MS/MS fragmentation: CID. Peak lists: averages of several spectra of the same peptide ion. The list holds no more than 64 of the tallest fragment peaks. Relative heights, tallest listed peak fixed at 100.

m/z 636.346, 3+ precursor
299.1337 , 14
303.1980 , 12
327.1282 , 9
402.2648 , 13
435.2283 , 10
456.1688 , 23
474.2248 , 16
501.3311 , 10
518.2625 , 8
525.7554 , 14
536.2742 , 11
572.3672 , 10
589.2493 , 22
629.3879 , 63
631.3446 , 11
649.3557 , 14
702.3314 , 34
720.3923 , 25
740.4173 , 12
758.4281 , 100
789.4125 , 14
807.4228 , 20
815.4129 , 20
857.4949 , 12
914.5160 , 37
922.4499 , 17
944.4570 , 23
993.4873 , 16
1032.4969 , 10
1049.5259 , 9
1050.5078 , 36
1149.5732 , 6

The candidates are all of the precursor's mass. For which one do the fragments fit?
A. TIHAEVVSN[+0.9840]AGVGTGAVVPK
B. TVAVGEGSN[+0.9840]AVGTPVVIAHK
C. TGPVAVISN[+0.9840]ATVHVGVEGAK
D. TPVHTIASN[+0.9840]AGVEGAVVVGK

D
b and y ions matched: 0 for A, 1 for B, 0 for C and 18 for D.

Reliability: very strong
Fragment matches:
- 303.1980: y(3)
- 402.2648: y(4)
- 435.2283: b(4)
- 501.3311: y(5)
- 518.2625: b(5)-H2O
- 525.7554: b(11) 2+
- 536.2742: b(5)
- 572.3672: y(6)
- 629.3879: y(7)
- 631.3446: b(6)-H2O
- 649.3557: b(6)
- 720.3923: b(7)
- 740.4173: y(8)-H2O
- 758.4281: y(8)
- 789.4125: b(8)-H2O
- 807.4228: b(8)
- 857.4949: y(9)
- 914.5160: y(10)
- 922.4499: b(9)
- 993.4873: b(10)
- 1032.4969: b(11)-H2O
- 1050.5078: b(11)
- 1149.5732: b(12)